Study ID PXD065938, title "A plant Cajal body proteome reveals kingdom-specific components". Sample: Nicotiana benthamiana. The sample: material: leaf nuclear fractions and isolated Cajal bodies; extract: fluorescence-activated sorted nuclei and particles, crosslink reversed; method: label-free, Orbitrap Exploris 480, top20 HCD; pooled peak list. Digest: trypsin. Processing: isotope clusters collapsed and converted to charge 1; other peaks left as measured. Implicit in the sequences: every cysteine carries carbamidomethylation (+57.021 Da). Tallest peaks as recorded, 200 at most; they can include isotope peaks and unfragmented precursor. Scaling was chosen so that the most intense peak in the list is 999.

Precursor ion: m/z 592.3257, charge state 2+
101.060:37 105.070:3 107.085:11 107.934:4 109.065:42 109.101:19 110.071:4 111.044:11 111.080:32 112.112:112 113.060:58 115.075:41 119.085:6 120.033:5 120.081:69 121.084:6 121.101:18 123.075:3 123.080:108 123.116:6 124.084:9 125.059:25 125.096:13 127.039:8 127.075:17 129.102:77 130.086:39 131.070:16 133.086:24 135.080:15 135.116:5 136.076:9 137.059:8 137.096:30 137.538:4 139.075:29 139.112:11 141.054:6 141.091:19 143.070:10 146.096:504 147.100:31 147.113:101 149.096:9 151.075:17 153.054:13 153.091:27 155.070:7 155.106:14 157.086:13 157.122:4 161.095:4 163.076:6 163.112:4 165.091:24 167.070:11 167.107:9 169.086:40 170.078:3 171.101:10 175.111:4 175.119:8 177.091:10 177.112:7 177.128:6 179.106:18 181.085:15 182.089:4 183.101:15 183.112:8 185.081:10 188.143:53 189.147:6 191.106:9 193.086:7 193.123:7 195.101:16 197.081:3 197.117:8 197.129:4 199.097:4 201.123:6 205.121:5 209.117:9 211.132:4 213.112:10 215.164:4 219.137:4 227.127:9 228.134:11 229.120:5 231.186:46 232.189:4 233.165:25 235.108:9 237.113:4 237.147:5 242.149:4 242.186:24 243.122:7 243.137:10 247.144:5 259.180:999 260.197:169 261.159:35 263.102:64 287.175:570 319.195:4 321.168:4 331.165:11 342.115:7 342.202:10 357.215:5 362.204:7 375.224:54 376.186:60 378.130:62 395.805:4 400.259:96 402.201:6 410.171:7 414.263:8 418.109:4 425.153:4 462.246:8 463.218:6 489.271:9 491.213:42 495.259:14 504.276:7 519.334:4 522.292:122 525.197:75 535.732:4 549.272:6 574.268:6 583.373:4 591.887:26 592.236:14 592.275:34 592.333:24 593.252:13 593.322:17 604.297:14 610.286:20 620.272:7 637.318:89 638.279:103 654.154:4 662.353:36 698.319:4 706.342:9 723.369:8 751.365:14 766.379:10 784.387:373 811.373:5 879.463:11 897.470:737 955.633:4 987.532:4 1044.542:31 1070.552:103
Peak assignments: 112.112: a_1, 120.081: imm(F), 121.084: imm(F) iso1, 129.102: y_1-H2O, 130.086: y_1-NH3, 147.113: y_1, 201.123: internal DL-CO, 229.120: internal DL, 233.165: internal FL-CO, 235.108: internal FD-CO, 242.186: y_2-H2O, 259.180: a_2, 260.197: y_2, 261.159: internal FL, 263.102: internal FD, 287.175: b_2, 357.215: y_3-H2O, 375.224: y_3, 376.186: internal LFD, 378.130: internal DFD, 400.259: b_3, 410.171: internal FDF, 491.213: internal DFDL, 504.276: y_4-H2O, 522.292: y_4, 525.197: internal FDFD, 637.318: y_5, 662.353: b_5, 766.379: y_6-H2O, 784.387: y_6, 879.463: y_7-H2O, 897.470: y_7, 1044.542: y_8
Ranked matches:
- [Delta:H(2)C(2)]-LFLFDFDLK, probability 50%
- [Delta:H(2)C(2)]-IFLFDFDLK, probability 30%
These differ only by I and L, which have the same mass.
Observed mass: 1182.637 Da